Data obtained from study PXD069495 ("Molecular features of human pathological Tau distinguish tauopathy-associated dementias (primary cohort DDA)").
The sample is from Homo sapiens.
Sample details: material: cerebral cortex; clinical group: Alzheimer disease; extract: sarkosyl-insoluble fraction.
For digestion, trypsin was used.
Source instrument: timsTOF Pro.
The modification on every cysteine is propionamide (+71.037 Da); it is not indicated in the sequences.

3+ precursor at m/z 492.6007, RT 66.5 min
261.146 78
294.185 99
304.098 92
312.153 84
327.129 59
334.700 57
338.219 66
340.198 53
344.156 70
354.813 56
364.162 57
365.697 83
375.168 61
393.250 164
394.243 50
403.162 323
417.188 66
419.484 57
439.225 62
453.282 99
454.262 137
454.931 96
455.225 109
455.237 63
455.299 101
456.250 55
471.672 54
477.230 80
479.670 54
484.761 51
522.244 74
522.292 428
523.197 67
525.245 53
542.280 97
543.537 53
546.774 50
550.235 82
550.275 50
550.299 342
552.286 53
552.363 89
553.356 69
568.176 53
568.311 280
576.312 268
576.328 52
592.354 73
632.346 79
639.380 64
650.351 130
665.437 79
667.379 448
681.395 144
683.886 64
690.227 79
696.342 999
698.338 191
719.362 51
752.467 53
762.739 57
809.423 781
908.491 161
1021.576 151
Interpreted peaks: 294.185 (y2), 393.250 (y3), 522.292 (y4), 696.342 (y5), 809.423 (y6), 908.491 (y7), 1021.576 (y8), 454.262 (y11(3+)), 327.129 (b3), 455.225 (b4), 568.311 (b5), 667.379 (b6), 542.280 (b9(2+)), 550.299 (b5-18), 650.351 (b6-17), 639.380 (a6), 304.098 (internal CE), 340.198 (internal PNK), 453.282 (internal PNKL), 455.299 (internal NKLV), 550.235 (internal CEVF), 665.437 (internal PNKLVL)
Proposed peptide: DPNKLVLCEVFK (99%)
Molecular formula: C67H110N16O19S
Taxon: Homo sapiens
Order not fixed by the main ion series: P2-N3, F11-K12